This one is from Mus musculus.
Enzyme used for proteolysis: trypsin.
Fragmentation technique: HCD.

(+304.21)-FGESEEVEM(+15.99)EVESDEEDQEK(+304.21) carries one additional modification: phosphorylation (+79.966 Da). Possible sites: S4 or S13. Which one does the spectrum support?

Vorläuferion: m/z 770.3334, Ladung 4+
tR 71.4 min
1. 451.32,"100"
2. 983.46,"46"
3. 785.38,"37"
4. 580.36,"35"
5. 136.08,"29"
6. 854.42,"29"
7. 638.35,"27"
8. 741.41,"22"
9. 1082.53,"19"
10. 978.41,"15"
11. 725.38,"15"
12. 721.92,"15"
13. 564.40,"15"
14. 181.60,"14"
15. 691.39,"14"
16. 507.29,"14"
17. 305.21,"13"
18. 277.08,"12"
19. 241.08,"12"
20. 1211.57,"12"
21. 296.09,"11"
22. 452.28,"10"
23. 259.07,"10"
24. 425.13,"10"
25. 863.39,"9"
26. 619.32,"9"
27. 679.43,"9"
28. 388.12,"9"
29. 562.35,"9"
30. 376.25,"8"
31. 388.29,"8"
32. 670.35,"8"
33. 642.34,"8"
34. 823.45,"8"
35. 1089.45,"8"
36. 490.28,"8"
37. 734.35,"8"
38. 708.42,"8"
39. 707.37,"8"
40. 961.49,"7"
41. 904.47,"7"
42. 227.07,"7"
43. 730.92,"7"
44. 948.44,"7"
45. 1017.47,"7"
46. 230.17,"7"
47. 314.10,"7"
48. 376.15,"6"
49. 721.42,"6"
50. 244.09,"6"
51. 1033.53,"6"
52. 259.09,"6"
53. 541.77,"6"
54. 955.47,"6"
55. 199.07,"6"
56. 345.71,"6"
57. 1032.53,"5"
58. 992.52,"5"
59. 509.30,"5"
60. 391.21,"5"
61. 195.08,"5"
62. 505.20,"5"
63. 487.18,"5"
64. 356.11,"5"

S13 fits b5 at 854.42, b6 at 983.46 and b7 at 1082.53; the alternative, S4, fails to. site: S13 | peptide: (+304.21)-FGESEEVEM(+15.99)EVES(+79.97)DEEDQEK(+304.21).

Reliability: 99%
Ion assignments:
241.08,int(EE-H2O)
244.09,int(DQ)
259.07,int(EM(+15.99)-H2O)
259.09,int(EE)
277.08,int(EM(+15.99))
305.21,whole tag
345.71,y3-H2O++
376.15,int(VEM(+15.99))
451.32,y1
452.28,b1
505.20,int(EVEM(+15.99))
509.30,b2
562.35,y2-H2O
580.36,y2
638.35,b3
691.39,y3-NH3
707.37,b4-H2O
708.42,y3
725.38,b4
823.45,y4
854.42,b5
955.47,a6
983.46,b6
1082.53,b7
1211.57,b8